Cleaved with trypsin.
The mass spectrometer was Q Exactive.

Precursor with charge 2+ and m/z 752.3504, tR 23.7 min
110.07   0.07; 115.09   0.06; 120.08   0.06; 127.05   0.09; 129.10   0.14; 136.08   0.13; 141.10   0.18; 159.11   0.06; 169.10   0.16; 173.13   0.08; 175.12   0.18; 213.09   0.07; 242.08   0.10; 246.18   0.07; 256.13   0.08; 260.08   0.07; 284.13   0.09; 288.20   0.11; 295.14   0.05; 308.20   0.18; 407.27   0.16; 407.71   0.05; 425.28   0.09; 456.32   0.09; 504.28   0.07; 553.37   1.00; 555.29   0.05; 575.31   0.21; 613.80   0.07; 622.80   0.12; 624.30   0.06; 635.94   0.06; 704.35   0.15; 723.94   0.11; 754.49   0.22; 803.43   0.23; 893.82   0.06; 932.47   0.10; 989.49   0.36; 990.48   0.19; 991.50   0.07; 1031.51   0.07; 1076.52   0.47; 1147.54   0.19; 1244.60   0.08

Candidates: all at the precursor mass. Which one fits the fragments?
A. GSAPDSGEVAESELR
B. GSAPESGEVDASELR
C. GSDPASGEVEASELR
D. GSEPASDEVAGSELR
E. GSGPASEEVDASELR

C
Matched fragment ions of the b and y series: 8 for A, 4 for B, 13 for C, 3 for D and 4 for E.

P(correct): 0.99
Peaks accounted for:
175.12	y1 +R
288.20	y2 +L
504.28	y4 +SE
575.31	y5 +A
704.35	y6 +E
803.43	y7 +V
932.47	y8 +E
989.49	y9 +G
1076.52	y10 +S
1147.54	y11 +A
1244.60	y12 +P
622.80	y12^2+
260.08	b3 +GSD
613.80	y12-18^2+
127.05	b2-18
242.08	b3-18
141.10	internal PA-28
169.10	internal PA
213.09	internal DP
256.13	internal PAS
284.13	internal DPA